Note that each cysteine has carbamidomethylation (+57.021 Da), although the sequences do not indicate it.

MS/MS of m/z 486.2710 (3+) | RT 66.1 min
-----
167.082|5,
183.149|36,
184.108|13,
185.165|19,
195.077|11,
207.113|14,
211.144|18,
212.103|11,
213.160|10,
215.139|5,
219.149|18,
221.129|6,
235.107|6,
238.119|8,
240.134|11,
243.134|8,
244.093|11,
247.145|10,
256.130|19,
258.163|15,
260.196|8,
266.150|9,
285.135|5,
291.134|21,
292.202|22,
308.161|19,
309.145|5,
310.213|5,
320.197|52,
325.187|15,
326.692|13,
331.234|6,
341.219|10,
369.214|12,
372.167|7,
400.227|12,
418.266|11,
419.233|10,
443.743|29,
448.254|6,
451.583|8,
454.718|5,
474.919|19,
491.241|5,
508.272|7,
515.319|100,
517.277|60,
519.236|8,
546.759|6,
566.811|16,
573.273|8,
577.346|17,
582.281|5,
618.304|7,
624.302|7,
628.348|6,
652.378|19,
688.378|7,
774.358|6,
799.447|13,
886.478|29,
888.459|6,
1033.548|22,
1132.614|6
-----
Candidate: NPIVFSFHPSALK (firm, 99%)
PTMs: none; Formula: C70H105N17O17; Calculated monoisotopic mass: 1455.7874 Da; Mass error: +2.6 ppm; Explained intensity: 69%; Bonds covered: 11 of 12; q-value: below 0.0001
Ion assignments:
183.149: internal PI-CO
184.108: a2
185.165: internal IV-CO
195.077: b2-NH3
207.113: internal FS-CO
211.144: internal PI
212.103: b2
213.160: internal IV
219.149: internal VF-CO
235.107: internal FS
238.119: internal PSA-H2O
247.145: internal VF
256.130: internal PSA
258.163: y5^2
260.196: y2
285.135: internal FH
308.161: b3-NH3
310.213: internal PIV
325.187: b3
326.692: y6^2
331.234: y3
369.214: internal PSAL
372.167: internal SFH
400.227: y7^2
418.266: y4
443.743: y8^2
448.254: y12^3
508.272: y9-H2O^2
515.319: y5
517.277: y9^2
519.236: internal FSFH
566.811: y10^2
652.378: y6
799.447: y7
886.478: y8
1033.548: y9
1132.614: y10

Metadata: Sample organism: Entamoeba histolytica HM-1:IMSS. Sample conditions: strain: HM-1:IMSS; material: trophozoites; genotype: HA-EhRacM overexpression; treatment: DSP crosslinking; medium: BIS medium; extract: anti-HA co-immunoprecipitation eluate. enzyme=trypsin. Measurements were performed with Orbitrap Fusion Lumos as the instrument.